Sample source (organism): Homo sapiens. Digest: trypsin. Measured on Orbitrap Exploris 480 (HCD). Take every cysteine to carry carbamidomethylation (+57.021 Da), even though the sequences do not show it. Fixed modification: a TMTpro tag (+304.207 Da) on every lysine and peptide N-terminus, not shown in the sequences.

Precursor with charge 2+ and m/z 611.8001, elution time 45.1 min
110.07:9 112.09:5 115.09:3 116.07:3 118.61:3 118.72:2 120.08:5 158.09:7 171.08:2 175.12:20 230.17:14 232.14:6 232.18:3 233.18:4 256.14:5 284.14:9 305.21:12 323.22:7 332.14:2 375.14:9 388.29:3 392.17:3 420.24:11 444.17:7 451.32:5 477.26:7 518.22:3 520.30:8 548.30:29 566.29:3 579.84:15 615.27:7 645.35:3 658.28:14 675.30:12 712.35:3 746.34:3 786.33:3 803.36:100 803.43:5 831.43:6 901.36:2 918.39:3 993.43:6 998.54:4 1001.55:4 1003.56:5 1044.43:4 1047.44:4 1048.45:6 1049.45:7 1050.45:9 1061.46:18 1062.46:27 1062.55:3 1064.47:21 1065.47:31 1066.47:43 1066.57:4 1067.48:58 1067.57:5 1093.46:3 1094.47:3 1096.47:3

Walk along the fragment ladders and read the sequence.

The precursor ion at m/z 611.8001 carries charge 2+, so its neutral mass is 1221.586 Da.

y series | from C-terminus | start H2O + H+ (19.018):
y1 175.12: +156.10 = R
y2 232.14: +57.02 = G
y3 392.17: +160.03 = C(+57.02)
y5 675.30: +283.13 = perhaps P + W (order unknown)
y6 746.34: +71.04 = A
y7 803.36: +57.02 = G
Spacing between the final y ion and MH+: 419.23 = D with the terminal +304.21

b ladder as read from the N-terminus, with a proton (1.007) as the base:
b1 420.24: +419.23 = D with the terminal +304.21
b2 477.26: +57.02 = G
b3 548.30: +71.04 = A
b4 645.35: +97.05 = P
b5 831.43: +186.08 = W
From the final b ion to the full peptide (MH+, water subtracted): 373.15 = unidentified residues

The sequence assigned to this spectrum is DGAPWCGR, and its computed mass is 1221.589 Da.

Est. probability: 99%
Matched peaks:
  112.09 imm. R-NH3
  158.09 y(1)-NH3
  175.12 y(1)
  232.14 y(2)
  305.21 cleaved tag
  375.14 y(3)-NH3
  392.17 y(3)
  420.24 b(1)
  444.17 internal PWC
  477.26 b(2)
  520.30 a(3)
  548.30 b(3)
  645.35 b(4)
  658.28 y(5)-NH3
  675.30 y(5)
  746.34 y(6)
  786.33 y(7)-NH3
  803.36 y(7)
  831.43 b(5)